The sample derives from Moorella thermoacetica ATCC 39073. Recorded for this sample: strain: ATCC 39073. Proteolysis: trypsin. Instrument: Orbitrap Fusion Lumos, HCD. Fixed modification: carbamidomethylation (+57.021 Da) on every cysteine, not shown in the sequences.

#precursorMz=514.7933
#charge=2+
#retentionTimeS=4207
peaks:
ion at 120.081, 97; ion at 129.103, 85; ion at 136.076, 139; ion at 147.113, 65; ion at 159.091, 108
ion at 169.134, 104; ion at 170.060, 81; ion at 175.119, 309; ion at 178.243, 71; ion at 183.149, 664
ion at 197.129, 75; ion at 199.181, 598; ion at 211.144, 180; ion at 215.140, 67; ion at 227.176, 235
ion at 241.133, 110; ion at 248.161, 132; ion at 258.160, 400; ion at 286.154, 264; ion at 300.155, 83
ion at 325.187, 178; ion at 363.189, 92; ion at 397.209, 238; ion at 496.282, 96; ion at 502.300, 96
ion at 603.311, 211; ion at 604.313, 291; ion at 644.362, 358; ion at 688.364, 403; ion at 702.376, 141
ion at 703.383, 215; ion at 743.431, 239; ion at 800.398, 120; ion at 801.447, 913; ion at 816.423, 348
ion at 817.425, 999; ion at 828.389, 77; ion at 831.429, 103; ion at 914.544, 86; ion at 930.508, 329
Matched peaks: 129.103 (y1-H2O), 147.113 (y1), 159.091 (imm W), 248.161 (y2), 258.160 (a2), 286.154 (b2), 363.189 (y3), 644.362 (y6), 743.431 (y7)
Peptide call: WVVPALN[+0.9840]TK (confidence 99%)
Formula: C49H77N11O13 | Bonds covered: 5 of 8 | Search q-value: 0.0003 | Precursor neutral mass: 1027.572 Da | Stretches of unproven order: W1-V2, P4-L6